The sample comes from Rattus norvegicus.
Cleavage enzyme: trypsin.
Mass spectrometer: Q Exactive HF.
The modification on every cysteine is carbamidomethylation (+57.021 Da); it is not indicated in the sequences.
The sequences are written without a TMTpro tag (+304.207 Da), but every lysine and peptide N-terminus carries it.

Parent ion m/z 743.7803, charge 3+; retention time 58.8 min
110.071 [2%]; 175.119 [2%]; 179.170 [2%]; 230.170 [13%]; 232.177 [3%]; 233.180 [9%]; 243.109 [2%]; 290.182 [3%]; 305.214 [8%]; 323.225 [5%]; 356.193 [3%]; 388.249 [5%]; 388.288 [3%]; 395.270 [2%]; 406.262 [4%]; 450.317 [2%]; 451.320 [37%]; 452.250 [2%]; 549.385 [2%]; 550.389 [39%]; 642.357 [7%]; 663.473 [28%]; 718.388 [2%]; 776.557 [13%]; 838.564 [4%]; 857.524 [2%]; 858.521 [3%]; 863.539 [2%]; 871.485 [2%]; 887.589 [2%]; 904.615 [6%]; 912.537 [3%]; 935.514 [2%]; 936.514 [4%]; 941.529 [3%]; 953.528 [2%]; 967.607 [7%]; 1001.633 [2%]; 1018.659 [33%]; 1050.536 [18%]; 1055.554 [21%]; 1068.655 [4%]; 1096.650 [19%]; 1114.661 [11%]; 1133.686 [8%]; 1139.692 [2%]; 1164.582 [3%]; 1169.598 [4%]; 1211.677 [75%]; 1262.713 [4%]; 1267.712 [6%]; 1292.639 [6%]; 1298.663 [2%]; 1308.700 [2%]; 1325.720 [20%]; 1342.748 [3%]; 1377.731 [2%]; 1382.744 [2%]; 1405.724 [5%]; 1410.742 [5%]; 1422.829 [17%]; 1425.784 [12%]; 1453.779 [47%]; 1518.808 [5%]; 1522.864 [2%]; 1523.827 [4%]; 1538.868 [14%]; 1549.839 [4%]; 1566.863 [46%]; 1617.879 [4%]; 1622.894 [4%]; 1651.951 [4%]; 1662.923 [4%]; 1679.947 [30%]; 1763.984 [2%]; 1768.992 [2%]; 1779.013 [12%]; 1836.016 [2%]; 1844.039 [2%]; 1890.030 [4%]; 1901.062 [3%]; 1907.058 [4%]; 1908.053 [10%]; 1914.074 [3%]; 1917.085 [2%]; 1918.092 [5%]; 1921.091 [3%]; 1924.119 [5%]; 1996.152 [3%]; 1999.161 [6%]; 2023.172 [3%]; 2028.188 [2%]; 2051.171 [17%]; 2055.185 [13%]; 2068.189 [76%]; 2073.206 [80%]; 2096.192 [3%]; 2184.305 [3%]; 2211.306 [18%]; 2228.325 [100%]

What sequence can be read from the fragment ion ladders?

From precursor m/z 743.7803 and charge 3+, the neutral mass comes to 2228.319 Da.

y series from the C-terminal end, starting value H2O + H+ (19.018):
y1 451.320: +432.302 = K(+304.21)
y2 550.389: +99.069 = V
y3 663.473: +113.084 = L/I
y4 776.557: +113.084 = L/I
y5 904.615: +128.058 = Q
y6 1018.659: +114.044 = N
y7 1133.686: +115.027 = D
Gap from the last y ion to MH+: 1095.64 = an open gap

b series (read from the N-terminus; start 1.007, a proton):
b1 406.262: +405.255 = T with the terminal +304.21
b2 838.564: +432.302 = K(+304.21)
b3 967.607: +129.043 = E
b4 1096.650: +129.043 = E
b5 1211.677: +115.027 = D
b6 1325.720: +114.043 = N
b7 1453.779: +128.059 = Q
b8 1566.863: +113.084 = L/I
b9 1679.947: +113.084 = L/I
b10 1779.013: +99.066 = V
Subtract the last b ion from the whole peptide (MH+, less water): 432.30 = K(+304.21)

So the match is TKEEDNQLIVK, and its mass works out to 2228.320 Da. The mass differences alone cannot distinguish L from I.

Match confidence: 99%
Assignments:
243.11 → int NQ
305.21 → tag ion
356.19 → int NQL
406.26 → b1
451.32 → y1
550.39 → y2
663.47 → y3
718.39 → b7-H2O++
776.56 → y4
838.56 → b2
887.59 → y5-NH3
904.62 → y5
912.54 → y10++
967.61 → b3
1001.63 → y6-NH3
1018.66 → y6
1068.66 → a4
1096.65 → b4
1133.69 → y7
1211.68 → b5
1308.70 → b6-NH3
1325.72 → b6
1425.78 → a7
1453.78 → b7
1538.87 → a8
1549.84 → b8-NH3
1566.86 → b8
1651.95 → a9
1662.92 → b9-NH3
1679.95 → b9
1779.01 → b10